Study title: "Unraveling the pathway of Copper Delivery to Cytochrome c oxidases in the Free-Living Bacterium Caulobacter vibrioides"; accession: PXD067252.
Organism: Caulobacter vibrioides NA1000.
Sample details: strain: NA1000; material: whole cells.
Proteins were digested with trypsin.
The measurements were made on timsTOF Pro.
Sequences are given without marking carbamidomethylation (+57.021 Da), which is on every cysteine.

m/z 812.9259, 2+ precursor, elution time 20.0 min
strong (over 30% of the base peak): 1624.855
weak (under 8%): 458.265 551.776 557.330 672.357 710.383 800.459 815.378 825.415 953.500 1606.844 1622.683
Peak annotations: 458.265 (b4) | 557.330 (b5) | 672.357 (b6) | 710.383 (y6) | 800.459 (b7) | 825.415 (y7) | 953.500 (y8) | 1624.855 (prec)
Leading candidate: KVETVDKN[+0.9840]GTTLYR (prob. 90%)
Molecular formula: C70H117N19O25; Monoisotopic mass: 1623.8468 Da; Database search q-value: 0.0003; Organism: Caulobacter vibrioides; Precursor neutral mass: 1623.837 Da; Residues the ladder does not order: K1-T4, G9-R14